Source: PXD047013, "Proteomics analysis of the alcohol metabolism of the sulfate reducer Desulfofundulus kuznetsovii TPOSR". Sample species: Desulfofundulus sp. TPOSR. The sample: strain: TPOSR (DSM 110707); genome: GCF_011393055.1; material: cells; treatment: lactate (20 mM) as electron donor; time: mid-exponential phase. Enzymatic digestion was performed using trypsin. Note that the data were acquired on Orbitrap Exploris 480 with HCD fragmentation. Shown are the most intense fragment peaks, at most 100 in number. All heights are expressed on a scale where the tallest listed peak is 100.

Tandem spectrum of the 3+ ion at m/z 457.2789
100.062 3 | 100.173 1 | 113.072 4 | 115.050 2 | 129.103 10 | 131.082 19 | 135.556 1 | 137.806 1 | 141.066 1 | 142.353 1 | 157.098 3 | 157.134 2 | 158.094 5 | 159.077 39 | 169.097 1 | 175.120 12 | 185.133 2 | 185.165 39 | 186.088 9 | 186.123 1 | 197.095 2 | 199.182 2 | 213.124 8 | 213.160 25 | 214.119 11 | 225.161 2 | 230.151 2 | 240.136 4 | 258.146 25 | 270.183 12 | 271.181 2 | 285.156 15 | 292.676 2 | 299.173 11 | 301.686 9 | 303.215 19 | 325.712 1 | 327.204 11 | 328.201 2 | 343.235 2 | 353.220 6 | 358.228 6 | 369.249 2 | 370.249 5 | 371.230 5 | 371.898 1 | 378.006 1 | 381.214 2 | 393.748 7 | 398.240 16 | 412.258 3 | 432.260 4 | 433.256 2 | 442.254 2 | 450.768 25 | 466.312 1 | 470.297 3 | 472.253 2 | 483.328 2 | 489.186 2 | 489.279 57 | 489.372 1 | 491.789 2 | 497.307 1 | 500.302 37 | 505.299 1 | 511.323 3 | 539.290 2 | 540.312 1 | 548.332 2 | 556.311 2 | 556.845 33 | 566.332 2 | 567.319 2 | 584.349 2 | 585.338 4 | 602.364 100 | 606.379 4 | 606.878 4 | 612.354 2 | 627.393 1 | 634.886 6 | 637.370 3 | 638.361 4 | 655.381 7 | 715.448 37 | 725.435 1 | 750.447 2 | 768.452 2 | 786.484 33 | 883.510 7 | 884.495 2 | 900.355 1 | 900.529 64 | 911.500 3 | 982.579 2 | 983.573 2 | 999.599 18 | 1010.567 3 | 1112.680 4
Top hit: TGVLVNAIIGEKR (confidence 0.99)
Modified residues: none
Calculated mass: 1368.8089 Da
Mass error: +4.4 ppm
Share of listed intensity explained: 90%
Bond coverage: 12 of 12
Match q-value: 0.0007
Precursor neutral mass: 1368.815 Da
Cleavage: one end was not made by the enzyme
Stretches of unproven order: none
Fragment ions:
129.103 → GV-CO internal
131.082 → a2
141.066 → b2-H2O
157.098 → GV internal
158.094 → y1-NH3
159.077 → b2
175.120 → y1
185.165 → VL-CO internal
186.088 → NA internal
186.123 → VN-CO internal
213.160 → VL internal
214.119 → VN internal
230.151 → a3
240.136 → b3-H2O
258.146 → b3
270.183 → GVL internal
285.156 → VNA internal
299.173 → NAI internal
301.686 → y5 2+
303.215 → y2
327.204 → LVN internal
343.235 → a4
353.220 → b4-H2O
358.228 → y6 2+
369.249 → GVLV internal
371.230 → b4
393.748 → y7 2+
398.240 → LVNA internal
412.258 → NAII internal
432.260 → y3
442.254 → y8-NH3 2+
450.768 → y8 2+
470.297 → b5
472.253 → y4-NH3
489.279 → y4
491.789 → y9-NH3 2+
500.302 → y9 2+
548.332 → y10-NH3 2+
556.845 → y10 2+
566.332 → b6-H2O
567.319 → b6-NH3
585.338 → y5-NH3
602.364 → y5
606.379 → y11 2+
606.878 → y11 2+ iso1
634.886 → y12 2+
637.370 → b7-H2O
655.381 → b7
715.448 → y6
750.447 → b8-H2O
786.484 → y7
883.510 → y8-NH3
900.529 → y8
982.579 → y9-NH3
999.599 → y9
1112.680 → y10